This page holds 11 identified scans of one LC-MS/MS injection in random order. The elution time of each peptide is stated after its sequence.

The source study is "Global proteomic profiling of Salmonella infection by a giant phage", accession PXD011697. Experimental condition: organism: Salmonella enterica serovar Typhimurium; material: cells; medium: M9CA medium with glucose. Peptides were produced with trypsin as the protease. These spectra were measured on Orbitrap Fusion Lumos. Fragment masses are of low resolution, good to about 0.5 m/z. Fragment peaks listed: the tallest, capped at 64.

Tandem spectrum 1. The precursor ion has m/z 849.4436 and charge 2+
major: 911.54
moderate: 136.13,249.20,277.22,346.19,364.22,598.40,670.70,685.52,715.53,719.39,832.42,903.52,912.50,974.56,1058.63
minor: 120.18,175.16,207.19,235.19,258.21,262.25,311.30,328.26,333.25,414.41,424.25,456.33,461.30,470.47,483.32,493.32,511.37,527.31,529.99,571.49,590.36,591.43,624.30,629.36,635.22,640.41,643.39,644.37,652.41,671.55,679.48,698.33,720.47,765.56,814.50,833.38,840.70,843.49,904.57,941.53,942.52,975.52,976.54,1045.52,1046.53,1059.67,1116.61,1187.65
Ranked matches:
- LYSFEFPESPGALLK | 99%
Peak annotations: y9 at 911.54, y10 at 1058.63, a2 at 249.20, b2 at 277.22, b3 at 364.22, y6 at 598.40, y9 M+1 at 912.50, y7 at 685.52, Imm-Y at 136.13, b3-H2O at 346.19, y11 at 1187.65, b4-H2O at 493.32, y9^2+ at 456.33, y10^2+ at 529.99, b4 at 511.37, y10 M+1 at 1059.67, Imm-F at 120.18, y8 at 814.50, b5 at 640.41, precursor-H2O^2+ at 840.70
RT: 89.4 min

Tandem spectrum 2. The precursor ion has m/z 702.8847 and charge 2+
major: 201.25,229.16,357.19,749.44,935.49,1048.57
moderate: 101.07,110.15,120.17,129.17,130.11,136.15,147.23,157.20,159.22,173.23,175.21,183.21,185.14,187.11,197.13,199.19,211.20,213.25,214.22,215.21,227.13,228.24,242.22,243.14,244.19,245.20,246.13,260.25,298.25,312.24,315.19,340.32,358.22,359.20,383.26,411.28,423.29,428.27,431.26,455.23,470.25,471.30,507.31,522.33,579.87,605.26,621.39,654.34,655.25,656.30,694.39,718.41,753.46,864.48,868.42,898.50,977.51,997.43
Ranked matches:
- DIQLWQVVFTR | 99%
Peak annotations: a2 at 201.25, y7 at 935.49, b3 at 357.19, b2 at 229.16, y6 at 749.44, y8 at 1048.57, Imm-F at 120.17, y3 at 423.29, y5 at 621.39, y4 at 522.33, y1 at 175.21, y1-H2O at 157.20, b2-H2O at 211.20, b4 at 470.25, b3 M+1 at 358.22, Imm-W at 159.22
RT: 95.0 min

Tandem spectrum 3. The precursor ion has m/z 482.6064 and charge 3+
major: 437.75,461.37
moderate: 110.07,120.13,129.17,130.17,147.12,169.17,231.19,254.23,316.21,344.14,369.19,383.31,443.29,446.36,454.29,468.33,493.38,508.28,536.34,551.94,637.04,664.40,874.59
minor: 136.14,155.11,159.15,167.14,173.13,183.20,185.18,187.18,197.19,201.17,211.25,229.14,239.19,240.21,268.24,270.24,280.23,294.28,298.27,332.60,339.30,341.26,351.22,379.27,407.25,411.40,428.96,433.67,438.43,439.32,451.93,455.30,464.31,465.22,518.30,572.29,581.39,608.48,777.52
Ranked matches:
- (ac)-MGLVEPLKELFK | 99%
Peak annotations: y7^2+ at 437.75, y1-H2O at 129.17, y7 at 874.59, y5 at 664.40, b3 at 344.14, a3 at 316.21, y1 at 147.12, y9^2+ at 551.94, Imm-F at 120.13, y4 at 536.34, b4 at 443.29, b2 at 231.19, y11^2+ at 637.04, y2 at 294.28, b5 at 572.29, y6 at 777.52, y10^2+ at 608.48, y3 at 407.25, y4-H2O at 518.30, y7-H2O^2+ at 428.96
RT: 89.1 min

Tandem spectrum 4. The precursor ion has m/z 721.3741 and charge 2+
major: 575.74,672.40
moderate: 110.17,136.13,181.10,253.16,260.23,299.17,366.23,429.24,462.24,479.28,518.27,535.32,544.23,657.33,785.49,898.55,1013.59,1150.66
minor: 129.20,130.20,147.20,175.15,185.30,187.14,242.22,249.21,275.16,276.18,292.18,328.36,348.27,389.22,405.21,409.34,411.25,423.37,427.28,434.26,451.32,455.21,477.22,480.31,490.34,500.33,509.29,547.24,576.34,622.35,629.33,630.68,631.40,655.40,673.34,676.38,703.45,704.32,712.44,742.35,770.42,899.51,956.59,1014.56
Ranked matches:
- YQHDIIPGTIER | 99%
Peak annotations: y6 at 672.40, y10^2+ at 575.74, y9 at 1013.59, y4 at 518.27, y8 at 898.55, y7 at 785.49, Imm-H at 110.17, b4 at 544.23, y10 at 1150.66, b5 at 657.33, b3 at 429.24, y1 at 175.15, b2 at 292.18, b6 at 770.42, y6 M+1 at 673.34, b7^2+ at 434.26, a5 at 629.33, precursor-H2O^2+ at 712.44, y6-NH3 at 655.40, y9 M+1 at 1014.56, b2-NH3 at 275.16, y4-H2O at 500.33, b3-H2O at 411.25, y8 M+1 at 899.51, a6 at 742.35
RT: 46.7 min

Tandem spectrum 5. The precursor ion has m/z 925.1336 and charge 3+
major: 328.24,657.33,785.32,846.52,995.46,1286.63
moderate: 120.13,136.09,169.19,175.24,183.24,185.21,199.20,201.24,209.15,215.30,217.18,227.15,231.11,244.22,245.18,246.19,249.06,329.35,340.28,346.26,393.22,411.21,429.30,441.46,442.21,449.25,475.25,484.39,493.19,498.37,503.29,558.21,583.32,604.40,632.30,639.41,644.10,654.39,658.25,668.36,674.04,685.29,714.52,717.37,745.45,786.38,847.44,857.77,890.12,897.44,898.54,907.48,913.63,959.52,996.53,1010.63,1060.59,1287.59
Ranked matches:
- AHSDFVQPLPFTM(ox)PETLTLESLQR | 99%
Peak annotations: b7 at 785.32, y11 at 1286.63, b9 at 995.46, b6 at 657.33, y7 at 846.52, b5 at 558.21, b2 at 209.15, y5 at 632.30, y4 at 503.29, y9 at 1060.59, y15^2+ at 890.12, y11 M+1 at 1287.59, b7 M+1 at 786.38, y8 at 959.52, y1 at 175.24, b9 M+1 at 996.53, b7^2+ or b4-H2O at 393.22, y7 M+1 at 847.44, y6 at 745.45, y12^2+ at 717.37, y11^2+ at 644.10, b6 M+1 at 658.25, b9^2+ at 498.37, b4 at 411.21, Imm-F at 120.13, b15^2+ at 857.77
RT: 94.5 min

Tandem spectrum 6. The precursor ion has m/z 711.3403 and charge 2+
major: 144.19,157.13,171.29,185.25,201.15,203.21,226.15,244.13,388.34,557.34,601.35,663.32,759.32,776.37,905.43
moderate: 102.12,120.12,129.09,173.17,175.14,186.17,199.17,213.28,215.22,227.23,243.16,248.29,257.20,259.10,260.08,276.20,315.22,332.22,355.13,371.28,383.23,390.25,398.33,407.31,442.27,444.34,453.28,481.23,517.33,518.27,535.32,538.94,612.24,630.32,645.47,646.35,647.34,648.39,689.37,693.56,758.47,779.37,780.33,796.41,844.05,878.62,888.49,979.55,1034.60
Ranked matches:
- QFMQQLEENAIA | 99%
Peak annotations: b7 at 905.43, y2 at 203.21, y7 at 759.32, b6 at 776.37, y4 at 388.34, b5 at 663.32, y6 at 646.35, b3 at 407.31, b2 at 276.20, b4 at 535.32, y5 at 517.33, b8 at 1034.60, Imm-F at 120.12, b2-NH3 at 259.10, a2 at 248.29, b6-H2O at 758.47
RT: 77.5 min

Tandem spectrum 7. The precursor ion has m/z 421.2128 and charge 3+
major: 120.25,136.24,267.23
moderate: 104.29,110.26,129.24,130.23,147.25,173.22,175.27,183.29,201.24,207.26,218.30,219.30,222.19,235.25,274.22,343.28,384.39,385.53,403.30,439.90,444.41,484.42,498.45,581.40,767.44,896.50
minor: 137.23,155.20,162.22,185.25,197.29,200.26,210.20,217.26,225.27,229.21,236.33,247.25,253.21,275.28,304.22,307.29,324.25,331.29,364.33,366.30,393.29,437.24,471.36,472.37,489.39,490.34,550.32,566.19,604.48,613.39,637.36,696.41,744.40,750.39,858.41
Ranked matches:
- MYAEADHLLAK | 99%
Peak annotations: Imm-Y at 136.24, a2 at 267.23, Imm-M at 104.29, y1-H2O at 129.24, y1 at 147.25, Imm-H at 110.26, y2-NH3 at 201.24, y7 at 767.44, y2 at 218.30, y9^2+ at 484.42, y5 at 581.40, y7^2+ at 384.39, y4 at 444.41, y8 at 896.50, y3 at 331.29, b5 or y10^2+ at 566.19, b3 at 366.30, y6 at 696.41
RT: 49.5 min

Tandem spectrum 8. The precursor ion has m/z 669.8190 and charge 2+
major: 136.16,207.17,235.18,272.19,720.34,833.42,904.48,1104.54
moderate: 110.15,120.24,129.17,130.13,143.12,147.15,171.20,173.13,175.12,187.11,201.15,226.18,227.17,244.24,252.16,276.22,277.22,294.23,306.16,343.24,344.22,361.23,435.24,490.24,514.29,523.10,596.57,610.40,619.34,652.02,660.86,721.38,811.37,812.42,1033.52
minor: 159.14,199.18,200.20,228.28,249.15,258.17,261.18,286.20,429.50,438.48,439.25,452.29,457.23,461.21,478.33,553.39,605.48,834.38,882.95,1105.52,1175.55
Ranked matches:
- YAAEAITEEWR | 99%
Peak annotations: y5 at 720.34, b2 at 235.18, y7 at 904.48, a2 at 207.17, y6 at 833.42, y9 at 1104.54, y2 at 361.23, y8 at 1033.52, y1 at 175.12, precursor-H2O^2+ at 660.86, b3 at 306.16, y4 or b6 at 619.34, y3 at 490.24, y2-H2O at 343.24, b4 at 435.24, y5 M+1 at 721.38, y10 at 1175.55, y9 M+1 at 1105.52, y6 M+1 at 834.38, Imm-W at 159.14
RT: 59.4 min

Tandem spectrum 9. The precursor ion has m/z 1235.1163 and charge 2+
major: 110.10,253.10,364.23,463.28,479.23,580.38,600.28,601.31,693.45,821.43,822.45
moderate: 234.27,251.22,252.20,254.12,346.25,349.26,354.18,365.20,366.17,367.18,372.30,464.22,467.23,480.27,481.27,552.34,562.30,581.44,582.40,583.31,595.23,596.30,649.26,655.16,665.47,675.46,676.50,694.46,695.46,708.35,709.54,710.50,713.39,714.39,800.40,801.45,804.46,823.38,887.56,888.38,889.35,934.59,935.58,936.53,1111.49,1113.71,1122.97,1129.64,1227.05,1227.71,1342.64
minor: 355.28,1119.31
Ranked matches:
- LLHDTLQIYEDQLSSLHNDSK | 99%
Peak annotations: y5 at 600.28, Imm-H at 110.10, b3 at 364.23, b7 at 821.43, b5 at 580.38, b4 at 479.23, y4 at 463.28, b6 at 693.45, b6-H2O at 675.46, b16^2+ at 935.58, b8 at 934.59, y8 at 887.56, y6 at 713.39, y7 at 800.40, b5-H2O at 562.30, a6 at 665.47, b5 M+1 at 581.44, y2 at 234.27, y7 M+1 at 801.45, a5 at 552.34, y5-NH3 at 583.31, b6-H2O M+1 at 676.50, b3-H2O at 346.25, y6 M+1 at 714.39, y3 at 349.26, y4 M+1 at 464.22, y10-NH3 at 1111.49, b7-NH3 at 804.46
RT: 78.1 min

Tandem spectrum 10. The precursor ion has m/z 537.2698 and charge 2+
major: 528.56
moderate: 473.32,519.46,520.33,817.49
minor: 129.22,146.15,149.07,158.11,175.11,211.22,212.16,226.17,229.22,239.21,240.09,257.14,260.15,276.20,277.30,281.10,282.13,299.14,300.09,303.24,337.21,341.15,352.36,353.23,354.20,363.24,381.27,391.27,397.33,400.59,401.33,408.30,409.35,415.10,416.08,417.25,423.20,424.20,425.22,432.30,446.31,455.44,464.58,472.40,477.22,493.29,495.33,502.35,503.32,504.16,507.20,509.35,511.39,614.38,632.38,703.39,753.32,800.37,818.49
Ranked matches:
- QQNAEAEKR | 99%
Peak annotations: precursor-H2O^2+ at 528.56, y8^2+ at 473.32, y7 at 817.49, y2 at 303.24, y1 at 175.11, y5 at 632.38, y4 at 503.32, b3-NH3 at 354.20, b2-NH3 at 240.09, y7^2+ at 409.35, y6 at 703.39, b4-NH3 at 425.22, b2-H2O at 239.21, b2 at 257.14, y4 M+1 at 504.16, y3 at 432.30, y7 M+1 at 818.49, b7-H2O at 753.32, y1-NH3 at 158.11, y7-NH3 at 800.37
RT: 25.1 min

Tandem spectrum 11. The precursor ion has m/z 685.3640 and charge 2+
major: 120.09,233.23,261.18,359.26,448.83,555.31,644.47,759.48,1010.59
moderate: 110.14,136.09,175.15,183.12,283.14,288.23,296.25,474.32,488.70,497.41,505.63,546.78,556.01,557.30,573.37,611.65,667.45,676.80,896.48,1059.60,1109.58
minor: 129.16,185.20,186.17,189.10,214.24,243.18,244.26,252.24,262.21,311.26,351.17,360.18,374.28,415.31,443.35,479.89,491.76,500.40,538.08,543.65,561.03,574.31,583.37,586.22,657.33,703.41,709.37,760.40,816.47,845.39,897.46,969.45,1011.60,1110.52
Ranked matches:
- FIVNHDAVDALR | 99%
Peak annotations: a2 at 233.23, b2 at 261.18, y7 at 759.48, y6 at 644.47, y3 at 359.26, y8^2+ or b8^2+ at 448.83, y10^2+ or y5-H2O at 555.31, y9 at 1010.59, y8 at 896.48, y2 at 288.23, y9^2+ at 505.63, y10 at 1109.58, y1 at 175.15, Imm-H at 110.14, y4 or b4 at 474.32, y5 at 573.37, y10 M+1 at 1110.52, a5 at 583.37, b2-H2O at 243.18, y7 M+1 at 760.40, b6-NH3 at 709.37, y8 M+1 at 897.46
RT: 54.0 min